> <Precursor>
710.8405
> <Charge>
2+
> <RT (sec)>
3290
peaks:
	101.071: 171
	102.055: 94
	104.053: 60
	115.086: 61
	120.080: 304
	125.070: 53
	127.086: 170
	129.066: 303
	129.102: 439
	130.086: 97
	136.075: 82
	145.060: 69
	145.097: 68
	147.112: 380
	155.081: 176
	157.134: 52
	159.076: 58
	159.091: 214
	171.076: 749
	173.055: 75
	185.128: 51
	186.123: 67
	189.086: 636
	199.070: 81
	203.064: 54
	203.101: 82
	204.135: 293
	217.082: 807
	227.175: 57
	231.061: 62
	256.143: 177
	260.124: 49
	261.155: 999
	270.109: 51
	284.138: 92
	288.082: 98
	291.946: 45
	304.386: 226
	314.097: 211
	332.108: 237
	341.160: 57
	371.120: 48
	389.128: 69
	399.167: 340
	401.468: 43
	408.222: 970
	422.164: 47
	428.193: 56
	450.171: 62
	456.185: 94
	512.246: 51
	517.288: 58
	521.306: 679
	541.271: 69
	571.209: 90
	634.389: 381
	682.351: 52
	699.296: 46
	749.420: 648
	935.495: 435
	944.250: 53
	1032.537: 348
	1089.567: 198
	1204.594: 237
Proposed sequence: TDDGPWDILFGGK
Match confidence: 0.99
Mods: none | Calculated monoisotopic mass: 1419.6670 Da | Precursor mass error: -0.4 ppm | Share of listed intensity explained: 76% | Bond coverage: 11 of 12 | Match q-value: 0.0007 | Neutral mass: 1419.666 Da | Order not fixed by the main ion series: T1-D2
Ions assigned: y_1+ at 147.11, y_2+ at 204.14, y_3+ at 261.16, y_4+ at 408.22, y_5+ at 521.31, y_6+ at 634.39, y_7+ at 749.42, y_8+ at 935.50, y_10+ at 1089.57, y_11+ at 1204.59, b_2+ at 217.08, b_3+ at 332.11, b_4+ at 389.13, y_1-H2O+ at 129.10, y_1-NH3+ at 130.09, y_2-H2O+ at 186.12, b_2-H2O+ at 199.07, b_3-H2O+ at 314.10, b_4-H2O+ at 371.12, a_2+ at 189.09, internal GP-CO at 127.09, internal DG-CO at 145.06, internal GP at 155.08, internal DG at 173.06, internal DD-CO at 203.06, internal IL at 227.18, internal DD at 231.06, internal PW-CO at 256.14, internal DGP at 270.11, internal PW at 284.14, internal DDG at 288.08, internal GPW at 341.16, internal PWD at 399.17, internal DGPW at 456.19, internal PWDI at 512.25, F immonium at 120.08, W immonium at 159.09

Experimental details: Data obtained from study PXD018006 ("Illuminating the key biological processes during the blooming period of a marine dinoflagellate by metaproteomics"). Organism: Prorocentrum donghaiense. Experimental condition: material: cells (field phytoplankton); setting: coastal sea, dinoflagellate bloom area; extract: tryptic peptides, high-pH reversed-phase fraction. Digestion was done with trypsin. The fragmentation method was HCD, and the measurements were made on Q Exactive HF.